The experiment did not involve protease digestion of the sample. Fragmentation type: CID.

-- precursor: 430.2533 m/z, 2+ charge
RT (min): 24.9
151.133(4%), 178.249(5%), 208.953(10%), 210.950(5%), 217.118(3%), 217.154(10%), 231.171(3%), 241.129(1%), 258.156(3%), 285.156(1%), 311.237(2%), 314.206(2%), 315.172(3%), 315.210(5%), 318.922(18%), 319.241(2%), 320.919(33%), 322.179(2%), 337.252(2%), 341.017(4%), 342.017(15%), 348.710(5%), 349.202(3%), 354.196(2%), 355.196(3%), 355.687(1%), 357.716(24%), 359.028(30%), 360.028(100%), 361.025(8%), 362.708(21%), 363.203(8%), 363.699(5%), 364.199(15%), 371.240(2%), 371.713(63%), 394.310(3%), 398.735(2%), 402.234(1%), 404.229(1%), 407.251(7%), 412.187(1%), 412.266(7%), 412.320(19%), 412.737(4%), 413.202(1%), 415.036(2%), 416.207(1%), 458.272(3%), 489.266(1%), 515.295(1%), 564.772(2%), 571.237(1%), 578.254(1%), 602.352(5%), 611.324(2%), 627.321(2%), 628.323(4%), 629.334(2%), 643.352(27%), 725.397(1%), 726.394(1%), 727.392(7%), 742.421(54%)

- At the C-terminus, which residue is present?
  That is valine (V).

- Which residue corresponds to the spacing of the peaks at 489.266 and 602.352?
  For a gap of 113.086, the match is leucine or isoleucine (L/I), with residue mass 113.084.

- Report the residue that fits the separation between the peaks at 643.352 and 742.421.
  The step is 99.069; valine (V) has residue mass 99.068 and matches it.

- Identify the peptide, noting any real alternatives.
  {"TRISGQVV": "99%"}

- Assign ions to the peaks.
  b7^2 371.713
b7 742.421
b6 643.352
b7-18^2 362.708
y2 217.154
b7-17^2 363.203
y6 602.352
b2 258.156
b4 458.272
b6^2 322.179
b3 371.240
b2-17 241.129
y4 402.234
b7-17 725.397
b5 515.295
y5 489.266
int(GQV) 285.156